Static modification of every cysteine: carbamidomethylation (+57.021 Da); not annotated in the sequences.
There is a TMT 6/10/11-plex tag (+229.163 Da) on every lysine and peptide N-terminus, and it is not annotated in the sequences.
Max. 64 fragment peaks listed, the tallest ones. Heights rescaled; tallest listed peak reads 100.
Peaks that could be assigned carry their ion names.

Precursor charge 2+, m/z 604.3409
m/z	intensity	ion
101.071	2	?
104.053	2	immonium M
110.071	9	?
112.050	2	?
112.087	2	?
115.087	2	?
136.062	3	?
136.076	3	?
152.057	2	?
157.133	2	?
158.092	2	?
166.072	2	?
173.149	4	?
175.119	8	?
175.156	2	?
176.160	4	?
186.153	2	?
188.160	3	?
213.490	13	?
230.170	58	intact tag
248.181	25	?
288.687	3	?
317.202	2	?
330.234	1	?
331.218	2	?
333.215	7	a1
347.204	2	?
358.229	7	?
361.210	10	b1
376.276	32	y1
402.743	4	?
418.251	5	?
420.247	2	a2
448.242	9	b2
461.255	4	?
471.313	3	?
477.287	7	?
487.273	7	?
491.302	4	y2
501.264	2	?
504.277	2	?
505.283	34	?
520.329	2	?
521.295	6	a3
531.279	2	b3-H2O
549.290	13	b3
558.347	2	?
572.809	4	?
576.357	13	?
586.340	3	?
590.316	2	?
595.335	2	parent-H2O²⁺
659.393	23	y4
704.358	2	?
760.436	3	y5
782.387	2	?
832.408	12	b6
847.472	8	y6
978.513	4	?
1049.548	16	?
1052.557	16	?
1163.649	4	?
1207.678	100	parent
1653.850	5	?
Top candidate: MSTPADK (prob. 95%)
Mods: only the fixed ones | Elemental formula: C46[13C]8H92N10[15N]2O16S | Share of listed intensity explained: 54% | Bond coverage: 5 of 6 | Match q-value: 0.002

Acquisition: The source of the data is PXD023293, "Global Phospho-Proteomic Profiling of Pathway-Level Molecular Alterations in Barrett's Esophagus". The material is from Homo sapiens. Sample conditions: material: esophageal biopsy; multiplexed: Barrett's esophagus, paired adjacent normal and non-Barrett's control biopsies. Cleavage enzyme: trypsin. MS/MS acquired on Q Exactive HF-X. These are deconvoluted peaks, so an ion of higher charge, the precursor included, can appear at its 1+ m/z.